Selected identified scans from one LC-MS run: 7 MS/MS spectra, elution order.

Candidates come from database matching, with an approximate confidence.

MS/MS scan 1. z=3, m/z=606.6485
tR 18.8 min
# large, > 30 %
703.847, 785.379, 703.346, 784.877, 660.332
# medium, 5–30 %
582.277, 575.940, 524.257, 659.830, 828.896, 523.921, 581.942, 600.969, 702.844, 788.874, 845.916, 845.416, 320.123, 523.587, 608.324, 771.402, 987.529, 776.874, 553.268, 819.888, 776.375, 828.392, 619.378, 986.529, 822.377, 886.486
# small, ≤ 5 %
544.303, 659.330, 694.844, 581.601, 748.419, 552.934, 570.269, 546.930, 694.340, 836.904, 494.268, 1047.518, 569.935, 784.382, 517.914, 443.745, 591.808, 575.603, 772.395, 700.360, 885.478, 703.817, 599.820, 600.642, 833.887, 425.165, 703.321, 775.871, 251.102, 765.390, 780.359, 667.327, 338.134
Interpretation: KLNESQAPKADNNFNK (prob. 90%)
Observed mass: 1816.924 Da
Order taken from the database: N3-E4, S5-Q6, P8-K9, A10-D11, N12-K16
Peak identities: 822.377 (y7+); 1047.518 (y9+); 524.257 (y9++); 667.327 (y12++); 788.874 (y14++); 845.416 (y15++); 700.360 (b6+); 771.402 (b7+); 591.808 (b11++); 780.359 (y14-NH3++); 836.904 (y15-NH3++); 600.642 (precursor-H2O+++); 600.969 (precursor-NH3+++); 845.916 (y15++ isotope)

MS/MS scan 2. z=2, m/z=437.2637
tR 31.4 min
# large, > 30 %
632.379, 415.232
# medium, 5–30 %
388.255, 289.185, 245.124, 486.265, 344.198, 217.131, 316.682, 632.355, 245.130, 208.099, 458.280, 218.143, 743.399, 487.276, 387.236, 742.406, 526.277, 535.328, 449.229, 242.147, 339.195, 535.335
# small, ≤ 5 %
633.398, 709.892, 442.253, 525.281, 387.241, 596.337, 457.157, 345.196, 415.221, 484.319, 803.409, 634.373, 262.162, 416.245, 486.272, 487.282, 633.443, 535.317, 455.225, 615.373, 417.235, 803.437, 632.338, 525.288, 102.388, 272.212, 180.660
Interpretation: LQPFVAAK (prob. 85%); alternatively other (prob. 15%)
Observed mass: 872.513 Da
Order taken from the database: L1-Q2, A6-K8
Peak identities: 289.185 (y3+); 388.255 (y4+); 535.328 (y5+); 632.379 (y6+); 242.147 (b2+); 486.272 (b4+); 743.399 (y7-NH3+); 458.280 (a4+); 344.198 (int. PFV); 415.232 (int. PFVA)

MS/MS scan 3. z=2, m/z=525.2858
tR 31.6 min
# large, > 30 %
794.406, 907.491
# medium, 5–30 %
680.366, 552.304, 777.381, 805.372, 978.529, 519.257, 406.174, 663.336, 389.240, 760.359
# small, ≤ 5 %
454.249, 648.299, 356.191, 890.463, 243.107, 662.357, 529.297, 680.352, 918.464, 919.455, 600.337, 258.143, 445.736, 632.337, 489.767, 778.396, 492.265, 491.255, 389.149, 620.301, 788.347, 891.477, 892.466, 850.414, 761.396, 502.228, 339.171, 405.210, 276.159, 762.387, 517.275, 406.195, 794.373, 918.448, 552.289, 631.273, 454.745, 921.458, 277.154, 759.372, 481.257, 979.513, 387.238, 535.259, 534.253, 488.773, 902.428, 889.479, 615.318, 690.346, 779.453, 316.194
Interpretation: AAINQYLEK (prob. 99%)
Observed mass: 1048.557 Da
Order taken from the database: E8-K9
Peak identities: 276.159 (y2+); 389.240 (y3+); 552.304 (y4+); 680.366 (y5+); 794.406 (y6+); 907.491 (y7+); 454.249 (y7++); 978.529 (y8+); 489.767 (y8++); 258.143 (y2-H2O+); 662.357 (y5-H2O+); 663.336 (y5-NH3+); 777.381 (y6-NH3+); 889.479 (y7-H2O+); 890.463 (y7-NH3+); 445.736 (y7-NH3++); 481.257 (y8-NH3++); 243.107 (int. NQ); 277.154 (int. YL); 356.191 (int. INQ); 406.174 (int. NQY); 519.257 (int. INQY)

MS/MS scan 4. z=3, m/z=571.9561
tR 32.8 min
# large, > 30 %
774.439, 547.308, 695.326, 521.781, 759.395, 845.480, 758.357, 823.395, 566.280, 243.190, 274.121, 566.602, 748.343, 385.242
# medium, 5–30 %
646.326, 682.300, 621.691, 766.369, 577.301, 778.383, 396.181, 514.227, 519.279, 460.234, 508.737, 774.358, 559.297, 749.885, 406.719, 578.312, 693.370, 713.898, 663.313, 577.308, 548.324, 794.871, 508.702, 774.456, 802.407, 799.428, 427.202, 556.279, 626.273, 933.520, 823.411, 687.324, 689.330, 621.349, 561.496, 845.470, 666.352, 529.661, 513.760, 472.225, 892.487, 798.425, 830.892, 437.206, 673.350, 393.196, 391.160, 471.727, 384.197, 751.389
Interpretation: RLGYSSNIQSNFEAK (prob. 90%)
Observed mass: 1712.846 Da
Order taken from the database: R1-S5, S6-N7, S10-K15
Peak identities: 695.326 (y6+); 823.395 (y7+); 577.308 (b5+); 778.383 (b7+); 460.234 (y8-NH3++); 559.297 (b5-H2O+); 646.326 (b6-H2O+); 566.280 (precursor-NH3+++)

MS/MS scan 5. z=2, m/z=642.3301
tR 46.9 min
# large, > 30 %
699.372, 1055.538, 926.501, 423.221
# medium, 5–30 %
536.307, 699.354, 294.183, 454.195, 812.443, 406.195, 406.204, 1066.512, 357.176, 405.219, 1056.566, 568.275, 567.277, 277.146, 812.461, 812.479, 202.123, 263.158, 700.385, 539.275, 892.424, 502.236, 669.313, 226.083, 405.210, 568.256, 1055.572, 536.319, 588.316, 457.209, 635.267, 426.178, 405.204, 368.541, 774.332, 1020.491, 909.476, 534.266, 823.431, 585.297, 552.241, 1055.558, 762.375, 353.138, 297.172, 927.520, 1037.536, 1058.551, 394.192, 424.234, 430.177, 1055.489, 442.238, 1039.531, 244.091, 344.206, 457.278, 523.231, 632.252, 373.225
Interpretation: EVENIYLEFK (prob. 99%)
Observed mass: 1282.646 Da
Order taken from the database: E1-V2, F9-K10
Peak identities: 294.183 (y2+); 423.221 (y3+); 536.307 (y4+); 699.372 (y5+); 812.461 (y6+); 926.501 (y7+); 1055.538 (y8+); 585.297 (b5+); 405.210 (y3-H2O+); 406.195 (y3-NH3+); 909.476 (y7-NH3+); 1037.536 (y8-H2O+); 454.195 (b4-H2O+); 567.277 (b5-H2O+); 568.256 (b5-NH3+); 226.083 (int. EN-H2O); 244.091 (int. EN); 357.176 (int. ENI)

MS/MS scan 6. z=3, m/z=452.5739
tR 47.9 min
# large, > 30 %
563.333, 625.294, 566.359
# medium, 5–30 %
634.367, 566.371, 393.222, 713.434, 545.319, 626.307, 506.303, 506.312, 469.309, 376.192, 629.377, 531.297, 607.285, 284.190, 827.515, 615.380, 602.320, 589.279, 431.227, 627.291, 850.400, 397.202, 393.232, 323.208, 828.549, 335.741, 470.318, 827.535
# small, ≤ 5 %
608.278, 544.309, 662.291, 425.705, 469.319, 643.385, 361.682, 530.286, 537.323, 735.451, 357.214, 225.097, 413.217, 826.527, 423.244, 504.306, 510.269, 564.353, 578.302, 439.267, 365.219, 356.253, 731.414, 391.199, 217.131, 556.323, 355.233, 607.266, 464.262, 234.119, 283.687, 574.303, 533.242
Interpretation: KFFSDPAGLFAR (prob. 99%)
Observed mass: 1354.700 Da
Order taken from the database: K1-F3, F10-R12
Peak identities: 393.222 (y3+); 506.312 (y4+); 563.333 (y5+); 634.367 (y6+); 731.414 (y7+); 423.244 (b3+); 510.269 (b4+); 625.294 (b5+); 361.682 (b6++); 397.202 (b7++); 850.400 (b8+); 425.705 (b8++); 376.192 (y3-NH3+); 607.285 (b5-H2O+); 608.278 (b5-NH3+)

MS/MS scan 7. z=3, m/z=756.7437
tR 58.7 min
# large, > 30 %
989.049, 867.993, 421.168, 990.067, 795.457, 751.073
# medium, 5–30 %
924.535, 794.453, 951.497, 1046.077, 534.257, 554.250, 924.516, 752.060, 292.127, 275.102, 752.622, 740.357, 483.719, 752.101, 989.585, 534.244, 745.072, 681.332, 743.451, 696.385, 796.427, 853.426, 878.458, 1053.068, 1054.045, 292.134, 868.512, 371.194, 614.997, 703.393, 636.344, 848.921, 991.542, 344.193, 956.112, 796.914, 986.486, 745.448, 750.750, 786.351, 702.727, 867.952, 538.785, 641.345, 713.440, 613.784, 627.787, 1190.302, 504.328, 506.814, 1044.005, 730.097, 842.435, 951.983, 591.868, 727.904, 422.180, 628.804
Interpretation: YQEIFYNQGILRPSLIWK (prob. 90%)
Observed mass: 2267.209 Da
Order taken from the database: Y6-Q8, G9-I10, L11-R12, P13-K18
Peak identities: 743.451 (y6+); 506.814 (y8++); 591.868 (y10++); 794.453 (y13++); 867.993 (y14++); 924.535 (y15++); 989.049 (y16++); 1053.068 (y17++); 292.127 (b2+); 421.168 (b3+); 534.257 (b4+); 681.332 (b5+); 275.102 (b2-NH3+); 750.750 (precursor-H2O+++); 751.073 (precursor-NH3+++); 371.194 (int. QEI)

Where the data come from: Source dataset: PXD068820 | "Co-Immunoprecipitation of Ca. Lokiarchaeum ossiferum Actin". Sample source (organism): Candidatus Lokiarchaeum ossiferum. The study asks which proteins interact with the archaeal actin homologue (Lokiactin) in the Asgard archaeon Candidatus Lokiarchaeum ossiferum, as part of work on actin-dependent protrusion dynamics and crawling motility. Formaldehyde-crosslinked enrichment cultures were lysed, and Lokiactin complexes were immunoprecipitated with an anti-Lokiactin antibody, with IgG beads as the negative control, in replicate pull-downs. The sample: material: formaldehyde-crosslinked cell lysate; treatment: IgG beads (control); extract: immunoprecipitation, on-bead digest. The protease here was trypsin. Instrument: timsTOF HT.